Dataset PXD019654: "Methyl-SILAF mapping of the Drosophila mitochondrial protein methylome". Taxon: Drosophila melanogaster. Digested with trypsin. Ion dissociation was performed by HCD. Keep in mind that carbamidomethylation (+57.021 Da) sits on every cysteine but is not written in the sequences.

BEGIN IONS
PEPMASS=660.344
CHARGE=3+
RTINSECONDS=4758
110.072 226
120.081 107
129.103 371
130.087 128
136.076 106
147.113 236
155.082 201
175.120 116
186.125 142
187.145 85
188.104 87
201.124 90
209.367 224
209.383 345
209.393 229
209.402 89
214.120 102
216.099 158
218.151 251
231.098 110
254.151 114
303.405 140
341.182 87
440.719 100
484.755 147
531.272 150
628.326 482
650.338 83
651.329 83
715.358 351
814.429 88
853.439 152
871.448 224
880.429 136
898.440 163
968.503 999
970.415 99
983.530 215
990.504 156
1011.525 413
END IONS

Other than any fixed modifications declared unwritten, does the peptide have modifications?
No modification to report.

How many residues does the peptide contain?
Its length is 19 residues.

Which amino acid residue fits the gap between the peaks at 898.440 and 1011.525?
Difference 113.085, in line with leucine or isoleucine (L/I) (residue mass 113.084).

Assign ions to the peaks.
y1 = 175.120 | y5 = 531.272 | y6 = 628.326 | y7 = 715.358 | y8 = 814.429 | y9 = 871.448 | y10 = 968.503 | y10++ = 484.755 | b2 = 231.098 | b8 = 898.440 | b9 = 1011.525 | y9-H2O = 853.439 | b6-H2O = 651.329 | b8-H2O = 880.429 | b8-H2O++ = 440.719 | a9 = 983.530 | internal PG = 155.082 | internal PGV = 254.151 | internal PGVS = 341.182

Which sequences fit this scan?
TEGRPQQTLPGVSPPGMAR
Assignment confidence: 0.99

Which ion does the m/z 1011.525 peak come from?
That's b9 at m/z 1011.525, in other words the first 9 residues (TEGRPQQTL), charge 1+.